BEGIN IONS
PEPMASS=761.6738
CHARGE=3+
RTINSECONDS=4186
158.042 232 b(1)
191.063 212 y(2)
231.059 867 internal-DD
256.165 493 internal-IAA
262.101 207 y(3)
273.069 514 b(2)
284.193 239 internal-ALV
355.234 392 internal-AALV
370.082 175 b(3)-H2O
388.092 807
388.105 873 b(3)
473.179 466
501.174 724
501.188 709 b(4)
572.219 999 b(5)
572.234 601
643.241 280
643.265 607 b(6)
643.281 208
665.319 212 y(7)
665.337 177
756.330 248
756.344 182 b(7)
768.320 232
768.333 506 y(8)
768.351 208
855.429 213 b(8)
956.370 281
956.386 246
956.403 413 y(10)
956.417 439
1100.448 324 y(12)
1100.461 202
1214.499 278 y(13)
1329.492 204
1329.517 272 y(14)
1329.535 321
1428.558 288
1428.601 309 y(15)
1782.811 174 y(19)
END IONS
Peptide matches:
* [Acetyl]-DDDIAALVVDNGSGMCKAGFAGD: 0.99
Modified residues: acetylation on the N-terminus
Chemical formula: C94H147N25O37S2
Intensity explained: 61%
Backbone bonds with an ion: 16 of 22
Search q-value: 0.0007
Source protein: Actin, cytoplasmic 1 (ACTB, P60709)
Stretches of unproven order: G12-S13, G14-M15, K17-F20, G22-D23

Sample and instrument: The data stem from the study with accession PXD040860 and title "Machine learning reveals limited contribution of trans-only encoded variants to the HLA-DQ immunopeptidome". The sample is from Homo sapiens. The samples were not digested with a protease. Instrument = TripleTOF 5600.